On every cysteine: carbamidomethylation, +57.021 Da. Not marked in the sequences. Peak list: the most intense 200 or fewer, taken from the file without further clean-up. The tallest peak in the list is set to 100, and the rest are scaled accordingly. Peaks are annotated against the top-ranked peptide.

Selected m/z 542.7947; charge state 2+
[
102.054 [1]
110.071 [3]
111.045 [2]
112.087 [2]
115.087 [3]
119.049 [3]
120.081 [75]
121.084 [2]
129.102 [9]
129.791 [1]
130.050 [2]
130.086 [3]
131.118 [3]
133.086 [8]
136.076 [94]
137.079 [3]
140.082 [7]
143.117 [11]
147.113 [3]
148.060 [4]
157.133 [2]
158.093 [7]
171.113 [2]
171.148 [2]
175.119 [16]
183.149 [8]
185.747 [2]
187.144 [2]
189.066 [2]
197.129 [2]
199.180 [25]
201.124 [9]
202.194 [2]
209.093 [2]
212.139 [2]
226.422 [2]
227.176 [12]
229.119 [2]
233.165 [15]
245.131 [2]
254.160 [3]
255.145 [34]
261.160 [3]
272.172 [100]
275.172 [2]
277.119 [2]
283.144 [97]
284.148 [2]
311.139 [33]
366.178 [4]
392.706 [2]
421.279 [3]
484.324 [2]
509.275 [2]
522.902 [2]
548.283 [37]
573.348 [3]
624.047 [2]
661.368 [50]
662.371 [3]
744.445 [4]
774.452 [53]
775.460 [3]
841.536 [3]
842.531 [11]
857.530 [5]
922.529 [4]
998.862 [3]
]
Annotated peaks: 102.054 Imm-E, 112.087 Imm-R-NH3, 120.081 Imm-F, 121.084 Imm-F M+1, 136.076 Imm-Y, 137.079 Imm-Y M+1, 158.093 y1-NH3, 175.119 y1, 199.180 int. II-CO, 227.176 int. II, 233.165 int. FI-CO, 254.160 y2-H2O, 255.145 y2-NH3, 261.160 int. FI, 272.172 y2, 277.119 int. FE, 283.144 a2, 284.148 a2 M+1, 311.139 b2, 548.283 y4, 661.368 y5, 662.371 y5 M+1, 774.452 y6, 775.460 y6 M+1
Candidate sequences:
1. YFIIFEPR	98%
Modified residues: none
Chemical formula: C55H77N11O12
Organism: Mus musculus
Measured neutral mass: 1083.575 Da
Specificity: one end was not made by the enzyme

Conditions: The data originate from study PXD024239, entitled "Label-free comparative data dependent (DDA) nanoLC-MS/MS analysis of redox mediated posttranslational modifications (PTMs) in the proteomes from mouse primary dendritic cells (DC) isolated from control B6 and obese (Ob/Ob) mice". Source organism: Mus musculus. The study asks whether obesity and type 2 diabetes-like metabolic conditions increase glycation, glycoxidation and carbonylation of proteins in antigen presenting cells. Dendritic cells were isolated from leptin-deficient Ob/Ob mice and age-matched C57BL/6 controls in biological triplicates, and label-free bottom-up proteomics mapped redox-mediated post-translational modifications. The digestion used trypsin. The spectra were recorded on Q Exactive HF.